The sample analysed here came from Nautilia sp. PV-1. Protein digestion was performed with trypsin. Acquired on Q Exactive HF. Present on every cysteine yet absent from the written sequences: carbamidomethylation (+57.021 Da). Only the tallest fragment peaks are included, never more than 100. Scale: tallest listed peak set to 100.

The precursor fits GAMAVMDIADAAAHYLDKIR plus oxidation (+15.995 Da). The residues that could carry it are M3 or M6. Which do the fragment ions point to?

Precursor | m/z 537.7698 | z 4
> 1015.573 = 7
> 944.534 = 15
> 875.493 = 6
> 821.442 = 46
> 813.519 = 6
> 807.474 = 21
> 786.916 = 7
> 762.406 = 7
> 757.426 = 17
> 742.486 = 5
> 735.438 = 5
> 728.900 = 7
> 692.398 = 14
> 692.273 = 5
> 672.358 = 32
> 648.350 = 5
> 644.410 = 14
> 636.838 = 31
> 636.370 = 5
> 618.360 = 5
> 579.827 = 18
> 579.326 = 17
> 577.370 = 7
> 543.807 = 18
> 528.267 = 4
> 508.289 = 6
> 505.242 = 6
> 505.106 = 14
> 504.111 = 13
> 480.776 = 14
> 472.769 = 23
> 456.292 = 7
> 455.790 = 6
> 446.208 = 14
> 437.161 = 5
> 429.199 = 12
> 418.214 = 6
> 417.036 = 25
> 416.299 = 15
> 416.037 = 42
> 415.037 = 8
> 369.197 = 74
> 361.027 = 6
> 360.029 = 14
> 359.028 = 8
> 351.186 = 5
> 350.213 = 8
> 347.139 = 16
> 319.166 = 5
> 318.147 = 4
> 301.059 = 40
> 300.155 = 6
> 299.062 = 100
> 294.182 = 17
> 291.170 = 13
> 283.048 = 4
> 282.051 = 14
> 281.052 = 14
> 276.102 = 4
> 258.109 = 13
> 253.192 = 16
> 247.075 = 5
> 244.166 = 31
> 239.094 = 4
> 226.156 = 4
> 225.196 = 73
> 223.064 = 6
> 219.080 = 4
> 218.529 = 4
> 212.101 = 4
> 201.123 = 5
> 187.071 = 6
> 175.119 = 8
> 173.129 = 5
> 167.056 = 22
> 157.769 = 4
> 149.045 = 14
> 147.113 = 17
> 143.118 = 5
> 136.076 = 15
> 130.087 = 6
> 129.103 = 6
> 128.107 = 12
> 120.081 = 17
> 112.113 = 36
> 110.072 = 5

A fit to b3 at 276.102, b4 at 347.139 and b5 at 446.208 is obtained with M3 and not with M6. Answer: M3 (GAM(ox)AVMDIADAAAHYLDKIR).

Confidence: very high, 99%
Marked peaks: 175.119: y1 +R, 416.299: y3 +KI, 644.410: y5 +LD, 807.474: y6 +Y, 944.534: y7 +H, 472.769: y7++, 1015.573: y8 +A, 508.289: y8++, 543.807: y9++ +A, 579.326: y10++ +A, 636.838: y11++ +D, 672.358: y12++ +A, 728.900: y13++ +I, 276.102: b3 +GAM(ox), 347.139: b4 +A, 446.208: b5 +V, 692.273: b7 +MD, 418.214: a5, 258.109: int ADA, 300.155: int DIA, 318.147: int M(ox)AV, 110.072: immonium H, 136.076: immonium Y, 579.827: y10++ isotope